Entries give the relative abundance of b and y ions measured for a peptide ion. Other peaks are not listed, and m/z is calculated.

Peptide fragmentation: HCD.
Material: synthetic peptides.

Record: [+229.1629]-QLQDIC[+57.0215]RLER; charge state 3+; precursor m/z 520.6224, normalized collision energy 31
175.119 23 y1
358.229 11 b1
417.246 5 y3
423.734 100 y6++
471.313 9 b2
572.311 5 b7++
599.371 5 b3
601.819 5 y9++
628.853 2 b8++
693.374 32 b9++
714.398 61 b4
827.482 5 b5

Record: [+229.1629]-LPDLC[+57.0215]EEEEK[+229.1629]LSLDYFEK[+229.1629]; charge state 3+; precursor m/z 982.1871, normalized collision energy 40
343.254 100 b1
376.276 51 y1
440.307 3 b2
505.318 23 y2
555.334 53 b3
652.387 22 y3
668.418 9 b4
800.971 6 y9++
815.450 56 y4
828.449 7 b5
851.442 11 b10++
865.492 6 y10++
907.984 5 b11++
930.014 5 y11++
930.477 25 y5
951.500 6 b12++
957.491 7 b6
994.535 7 y12++
1043.561 12 y6
1059.056 4 y13++
1065.556 12 b14++
1086.534 8 b7
1130.593 31 y7
1139.072 4 y14++
1147.087 3 b15++
1195.614 12 y15++
1215.576 8 b8
1220.622 2 b16++
1243.677 16 y8
1253.127 2 y16++
1285.143 2 b17++
1301.654 20 y17++
1344.619 8 b9
1600.935 2 y9
1701.877 2 b10
1729.978 1 y10
1859.020 1 y11

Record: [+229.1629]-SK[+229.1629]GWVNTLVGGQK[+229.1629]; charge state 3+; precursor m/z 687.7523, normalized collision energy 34
317.202 2 b1
337.734 2 b2++
359.226 3 y5++
366.244 4 b3++
376.276 16 y1
459.284 24 b4++
504.334 7 y2
508.818 26 b5++
561.356 18 y3
565.840 51 b6++
616.364 96 b7++
618.377 100 y4
672.906 72 b8++
674.460 2 b2
717.446 56 y5
722.440 32 b9++
731.482 2 b3
750.951 8 b10++
779.461 4 b11++
830.530 12 y6
843.491 3 b12++
873.027 1 y12++
917.561 4 b4
931.577 6 y7
1016.629 4 b5
1045.620 6 y8
1130.672 2 b6
1144.689 2 y9
1231.720 2 b7
1344.804 1 b8

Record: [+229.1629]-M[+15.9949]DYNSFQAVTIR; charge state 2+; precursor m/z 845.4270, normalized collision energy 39
175.119 100 y1
288.203 20 y2
377.206 5 b1
389.251 19 y3
488.319 11 y4
492.233 10 b2
559.356 15 y5
655.296 4 b3
687.415 13 y6
769.339 5 b4
834.483 18 y7
856.371 12 b5
921.515 15 y8
1003.439 4 b6
1035.558 17 y9
1131.498 3 b7
1198.621 54 y10
1202.535 2 b8
1313.648 21 y11